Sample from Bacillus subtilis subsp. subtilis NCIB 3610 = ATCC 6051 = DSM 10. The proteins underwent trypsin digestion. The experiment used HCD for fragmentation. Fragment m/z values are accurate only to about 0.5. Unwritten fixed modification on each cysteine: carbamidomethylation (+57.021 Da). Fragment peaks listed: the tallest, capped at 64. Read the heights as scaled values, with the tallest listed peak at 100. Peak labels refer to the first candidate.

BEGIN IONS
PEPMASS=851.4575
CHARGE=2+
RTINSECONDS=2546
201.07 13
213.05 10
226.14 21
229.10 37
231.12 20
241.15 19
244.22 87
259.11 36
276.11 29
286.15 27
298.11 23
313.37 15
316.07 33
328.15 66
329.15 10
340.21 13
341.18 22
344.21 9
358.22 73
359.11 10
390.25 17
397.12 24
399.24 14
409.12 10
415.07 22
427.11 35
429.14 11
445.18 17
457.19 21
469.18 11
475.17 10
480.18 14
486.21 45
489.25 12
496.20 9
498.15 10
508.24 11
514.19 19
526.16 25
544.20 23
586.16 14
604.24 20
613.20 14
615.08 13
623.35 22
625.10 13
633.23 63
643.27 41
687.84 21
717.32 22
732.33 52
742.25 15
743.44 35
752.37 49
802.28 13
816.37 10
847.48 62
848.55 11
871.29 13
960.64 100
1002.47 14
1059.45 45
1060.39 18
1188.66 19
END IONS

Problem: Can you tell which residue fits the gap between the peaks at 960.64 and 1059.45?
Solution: The gap is 98.81, which matches valine (V), residue mass 99.07.

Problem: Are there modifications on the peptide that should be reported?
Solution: No.

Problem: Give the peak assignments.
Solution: 960.64 -> y8 | 244.22 -> y2 | 358.22 -> y3 | 328.15 -> b3 | 633.23 -> y5 | 847.48 -> y7 | 732.33 -> y6 | 752.37 -> y13^2 | 1059.45 -> y9 | 486.21 -> y4 | 643.27 -> b6 | 623.35 -> y11^2 | 341.18 -> y3-NH3 | 687.84 -> y12^2 | 226.14 -> y2-H2O | 457.19 -> b4 | 1188.66 -> y10 | 514.19 -> b5 | 1060.39 -> y9 isotope | 742.25 -> b7 | 340.21 -> y3-H2O | 469.18 -> y4-NH3 | 429.14 -> a4 | 848.55 -> y7 isotope | 359.11 -> y3 isotope | 496.20 -> b5-H2O

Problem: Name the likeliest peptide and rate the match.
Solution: VVEEGEVLDVFKNPK
Conf.: 0.99

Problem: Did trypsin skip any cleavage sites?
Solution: Yes, 1: after K12.

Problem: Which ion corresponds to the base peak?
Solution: m/z 960.64 is assigned as y8, that is, the last 8 residues (LDVFKNPK), charge 1+.

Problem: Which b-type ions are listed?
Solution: b3, b4, b5, b6 and b7.